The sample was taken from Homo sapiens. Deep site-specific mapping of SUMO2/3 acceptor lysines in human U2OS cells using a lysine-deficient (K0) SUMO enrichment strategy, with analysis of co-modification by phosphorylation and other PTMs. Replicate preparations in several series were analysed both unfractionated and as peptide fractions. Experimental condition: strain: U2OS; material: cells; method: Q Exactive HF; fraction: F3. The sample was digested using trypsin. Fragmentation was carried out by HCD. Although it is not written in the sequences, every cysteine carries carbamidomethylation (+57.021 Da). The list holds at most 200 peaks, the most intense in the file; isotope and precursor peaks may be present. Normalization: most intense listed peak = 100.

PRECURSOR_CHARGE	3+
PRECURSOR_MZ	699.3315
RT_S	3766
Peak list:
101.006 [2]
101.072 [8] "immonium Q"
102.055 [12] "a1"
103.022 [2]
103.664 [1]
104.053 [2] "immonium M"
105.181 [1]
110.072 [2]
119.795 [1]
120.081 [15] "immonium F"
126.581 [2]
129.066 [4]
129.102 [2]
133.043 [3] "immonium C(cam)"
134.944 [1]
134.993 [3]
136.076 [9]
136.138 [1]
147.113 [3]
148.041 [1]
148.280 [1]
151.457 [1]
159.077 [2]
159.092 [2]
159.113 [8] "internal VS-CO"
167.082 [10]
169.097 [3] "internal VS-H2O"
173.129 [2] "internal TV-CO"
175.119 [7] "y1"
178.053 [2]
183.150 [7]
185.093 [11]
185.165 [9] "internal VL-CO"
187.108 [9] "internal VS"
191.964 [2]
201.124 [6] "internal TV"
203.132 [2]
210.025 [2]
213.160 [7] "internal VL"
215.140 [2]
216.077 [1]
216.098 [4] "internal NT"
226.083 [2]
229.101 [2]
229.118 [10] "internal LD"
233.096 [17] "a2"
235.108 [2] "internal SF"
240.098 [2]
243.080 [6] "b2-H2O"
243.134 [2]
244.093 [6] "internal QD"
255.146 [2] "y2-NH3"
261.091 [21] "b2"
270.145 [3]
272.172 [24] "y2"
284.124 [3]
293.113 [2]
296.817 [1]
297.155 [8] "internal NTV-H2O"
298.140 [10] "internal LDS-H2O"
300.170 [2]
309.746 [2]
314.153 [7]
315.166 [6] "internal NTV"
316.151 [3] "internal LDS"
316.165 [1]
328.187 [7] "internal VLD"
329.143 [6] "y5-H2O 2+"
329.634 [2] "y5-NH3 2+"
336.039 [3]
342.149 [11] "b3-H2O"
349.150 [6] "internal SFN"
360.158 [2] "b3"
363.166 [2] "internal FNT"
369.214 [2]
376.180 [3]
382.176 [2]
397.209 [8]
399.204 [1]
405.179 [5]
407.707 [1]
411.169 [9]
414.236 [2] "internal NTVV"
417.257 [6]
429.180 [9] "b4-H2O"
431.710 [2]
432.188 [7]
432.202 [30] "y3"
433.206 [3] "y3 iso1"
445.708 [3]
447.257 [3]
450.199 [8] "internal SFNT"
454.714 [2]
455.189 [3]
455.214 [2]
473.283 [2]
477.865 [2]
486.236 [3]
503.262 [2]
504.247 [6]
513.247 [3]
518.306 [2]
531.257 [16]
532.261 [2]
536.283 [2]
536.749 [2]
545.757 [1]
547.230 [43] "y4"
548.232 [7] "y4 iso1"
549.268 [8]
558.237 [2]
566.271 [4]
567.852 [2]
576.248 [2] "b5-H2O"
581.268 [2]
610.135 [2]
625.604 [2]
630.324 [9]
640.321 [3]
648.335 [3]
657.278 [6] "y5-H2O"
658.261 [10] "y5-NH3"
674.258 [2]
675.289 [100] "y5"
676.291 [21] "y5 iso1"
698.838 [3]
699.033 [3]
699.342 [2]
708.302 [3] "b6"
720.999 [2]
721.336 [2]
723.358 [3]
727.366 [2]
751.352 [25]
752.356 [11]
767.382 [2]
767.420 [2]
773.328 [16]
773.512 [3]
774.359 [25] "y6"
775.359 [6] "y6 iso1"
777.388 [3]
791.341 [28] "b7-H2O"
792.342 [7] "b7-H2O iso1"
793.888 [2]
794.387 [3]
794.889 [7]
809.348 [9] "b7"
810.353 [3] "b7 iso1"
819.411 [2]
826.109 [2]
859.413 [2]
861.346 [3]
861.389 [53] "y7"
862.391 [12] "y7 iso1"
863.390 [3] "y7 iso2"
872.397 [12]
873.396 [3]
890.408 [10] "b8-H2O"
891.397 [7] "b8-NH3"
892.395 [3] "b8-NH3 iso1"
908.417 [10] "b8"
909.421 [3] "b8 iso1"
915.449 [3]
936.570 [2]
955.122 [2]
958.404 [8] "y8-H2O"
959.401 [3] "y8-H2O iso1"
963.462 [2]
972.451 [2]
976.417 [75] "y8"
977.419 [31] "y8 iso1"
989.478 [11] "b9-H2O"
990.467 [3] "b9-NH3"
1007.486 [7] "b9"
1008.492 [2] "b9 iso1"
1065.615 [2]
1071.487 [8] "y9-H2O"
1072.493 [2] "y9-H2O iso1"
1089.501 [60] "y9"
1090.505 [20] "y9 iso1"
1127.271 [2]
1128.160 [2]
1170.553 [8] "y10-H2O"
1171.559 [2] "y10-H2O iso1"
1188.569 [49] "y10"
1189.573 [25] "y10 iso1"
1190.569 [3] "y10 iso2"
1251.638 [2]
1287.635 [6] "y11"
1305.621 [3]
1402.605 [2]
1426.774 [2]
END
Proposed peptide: EMVSFNTVVLDSVQDCPR
Match confidence: almost certain, 99%
Other candidates: none
Modified residues: only the fixed ones
Error: +0.6 ppm
Explained intensity: 72%
Organism: Homo sapiens
Neutral mass: 2094.973 Da